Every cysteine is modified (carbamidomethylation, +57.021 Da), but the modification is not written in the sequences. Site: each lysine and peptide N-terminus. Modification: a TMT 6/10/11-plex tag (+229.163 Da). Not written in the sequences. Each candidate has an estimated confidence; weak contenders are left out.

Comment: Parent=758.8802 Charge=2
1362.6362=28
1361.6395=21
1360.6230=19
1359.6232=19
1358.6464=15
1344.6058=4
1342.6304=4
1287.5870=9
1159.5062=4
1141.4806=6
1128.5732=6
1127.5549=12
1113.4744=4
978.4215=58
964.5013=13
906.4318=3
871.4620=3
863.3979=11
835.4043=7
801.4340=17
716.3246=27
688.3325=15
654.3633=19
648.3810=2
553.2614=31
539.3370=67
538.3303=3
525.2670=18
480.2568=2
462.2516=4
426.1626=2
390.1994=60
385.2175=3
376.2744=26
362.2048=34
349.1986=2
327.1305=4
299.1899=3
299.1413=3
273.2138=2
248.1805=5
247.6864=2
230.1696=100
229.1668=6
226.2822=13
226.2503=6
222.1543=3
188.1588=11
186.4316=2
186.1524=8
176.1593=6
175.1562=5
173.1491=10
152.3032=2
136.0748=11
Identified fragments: 376.2744: y1+ | 539.3370: y2+ | 654.3633: y3+ | 801.4340: y4+ | 964.5013: y5+ | 1127.5549: y6+ | 390.1994: b1+ | 553.2614: b2+ | 716.3246: b3+ | 863.3979: b4+ | 978.4215: b5+ | 1141.4806: b6+ | 362.2048: a1+ | 525.2670: a2+ | 688.3325: a3+ | 327.1305: internal YY | 426.1626: internal YFD | 136.0748: imm. Y | 230.1696: whole tag
Top candidate: CYYFDYK
Est. probability: 0.99
PTMs: only the fixed ones; Chemical formula: C67[13C]8H103N11[15N]2O18S; Precursor error: -1.0 ppm; Share of listed intensity explained: 68%; Bond coverage: 6 of 6; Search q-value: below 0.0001; Protein's organism: Homo sapiens; Order not fixed by the main ion series: none

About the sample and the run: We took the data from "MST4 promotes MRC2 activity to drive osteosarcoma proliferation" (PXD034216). The sample is from Homo sapiens. Sample details: strain: SaOS-2; material: osteosarcoma cells; tmt mix: MST4 overexpression and empty vector control, three replicates each. The peptides result from digestion with trypsin. Fragmentation was carried out by HCD, with Orbitrap Fusion as the instrument.